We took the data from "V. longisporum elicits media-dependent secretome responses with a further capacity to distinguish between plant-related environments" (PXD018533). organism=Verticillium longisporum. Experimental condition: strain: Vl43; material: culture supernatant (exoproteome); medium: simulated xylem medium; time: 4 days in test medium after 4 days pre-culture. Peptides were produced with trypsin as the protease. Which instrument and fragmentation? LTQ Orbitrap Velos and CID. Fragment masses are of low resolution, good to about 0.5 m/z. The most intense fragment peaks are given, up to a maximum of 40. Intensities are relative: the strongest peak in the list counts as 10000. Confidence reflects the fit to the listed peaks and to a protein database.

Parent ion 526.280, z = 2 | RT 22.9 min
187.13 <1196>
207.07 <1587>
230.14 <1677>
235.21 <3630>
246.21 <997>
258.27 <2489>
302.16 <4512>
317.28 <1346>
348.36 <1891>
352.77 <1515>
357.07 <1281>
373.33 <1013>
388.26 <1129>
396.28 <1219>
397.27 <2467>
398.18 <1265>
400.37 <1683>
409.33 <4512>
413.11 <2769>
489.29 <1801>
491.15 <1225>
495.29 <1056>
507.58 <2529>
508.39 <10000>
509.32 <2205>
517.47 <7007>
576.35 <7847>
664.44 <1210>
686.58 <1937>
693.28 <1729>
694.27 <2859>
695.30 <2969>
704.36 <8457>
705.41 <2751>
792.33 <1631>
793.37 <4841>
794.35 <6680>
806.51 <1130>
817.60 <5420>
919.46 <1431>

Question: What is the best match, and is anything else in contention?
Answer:
  SFIQSTAAAR (almost certain, 99%)

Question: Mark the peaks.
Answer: {"207.07": "a2", "235.21": "b2", "246.21": "y2", "317.28": "y3", "348.36": "b3", "352.77": "y7²⁺", "388.26": "y4", "409.33": "y8²⁺", "489.29": "y5", "517.47": "precursor-H2O²⁺", "576.35": "y6", "664.44": "b6", "704.36": "y7", "705.41": "y7 13C", "806.51": "b8", "817.60": "y8"}

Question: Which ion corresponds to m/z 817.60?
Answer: m/z 817.60 represents y8, namely the last 8 residues (IQSTAAAR), charge 1+.

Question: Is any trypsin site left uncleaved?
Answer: No.

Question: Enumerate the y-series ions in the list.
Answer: y2, y3, y4, y5, y6, y7 and y8.